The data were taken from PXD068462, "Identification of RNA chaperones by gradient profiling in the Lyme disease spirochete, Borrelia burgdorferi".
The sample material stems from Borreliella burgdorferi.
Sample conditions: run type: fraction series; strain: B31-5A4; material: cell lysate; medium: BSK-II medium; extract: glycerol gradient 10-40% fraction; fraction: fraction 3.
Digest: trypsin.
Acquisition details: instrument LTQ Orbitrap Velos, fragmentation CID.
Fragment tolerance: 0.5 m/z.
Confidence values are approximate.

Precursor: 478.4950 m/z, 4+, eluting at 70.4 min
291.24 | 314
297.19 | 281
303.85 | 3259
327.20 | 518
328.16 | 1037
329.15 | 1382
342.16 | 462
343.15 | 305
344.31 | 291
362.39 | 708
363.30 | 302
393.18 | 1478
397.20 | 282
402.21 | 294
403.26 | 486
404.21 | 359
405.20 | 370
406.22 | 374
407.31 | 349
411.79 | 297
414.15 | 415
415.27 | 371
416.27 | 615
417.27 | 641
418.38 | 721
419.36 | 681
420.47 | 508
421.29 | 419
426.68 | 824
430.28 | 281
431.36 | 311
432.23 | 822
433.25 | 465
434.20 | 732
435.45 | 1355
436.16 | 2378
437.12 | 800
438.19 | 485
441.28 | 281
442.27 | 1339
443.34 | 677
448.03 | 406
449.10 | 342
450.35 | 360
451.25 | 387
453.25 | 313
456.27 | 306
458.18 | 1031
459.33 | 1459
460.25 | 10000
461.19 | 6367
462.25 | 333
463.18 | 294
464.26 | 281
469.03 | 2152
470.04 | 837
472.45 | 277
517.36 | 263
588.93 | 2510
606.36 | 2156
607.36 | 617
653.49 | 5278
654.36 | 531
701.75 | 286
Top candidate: VFKKAADETWEPFASGK
Confidence: fairly confident, 90%
Calculated mass: 1909.9574 Da
Precursor error: -3.4 ppm
Matched intensity: 28%
Bonds covered: 3 of 16
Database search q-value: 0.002
Taxon: Bos taurus
Annotated peaks:
653.49: b11++
303.85: y6++
588.93: b10++
436.16: b11+++ or b8-H2O++
606.36: y6
393.18: b10+++
607.36: y6 13C
291.24: y3